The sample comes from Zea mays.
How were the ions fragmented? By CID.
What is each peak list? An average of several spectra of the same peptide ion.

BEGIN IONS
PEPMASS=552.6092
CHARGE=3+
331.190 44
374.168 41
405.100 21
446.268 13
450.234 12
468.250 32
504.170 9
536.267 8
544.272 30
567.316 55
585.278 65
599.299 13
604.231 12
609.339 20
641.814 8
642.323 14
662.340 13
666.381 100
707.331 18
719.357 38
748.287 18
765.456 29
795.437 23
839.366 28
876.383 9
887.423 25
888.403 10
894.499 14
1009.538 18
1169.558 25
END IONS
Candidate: LEMIC(cam)DEVVVHPSK
Estimated confidence: very high
Mods: carbamidomethylation on C5 | Calculated monoisotopic mass: 1654.8059 Da | Intensity explained: 64% | Stretches of unproven order: L1-E2, P12-K14
Assignments:
mz,ion
331.190,y3
374.168,b3
405.100,internal C(cam)DE
450.234,y4-H2O
468.250,y4
504.170,internal C(cam)DEV
567.316,y5
585.278,y10 2+
641.814,y11 2+
666.381,y6
707.331,y12 2+
765.456,y7
894.499,y8
1009.538,y9
1169.558,y10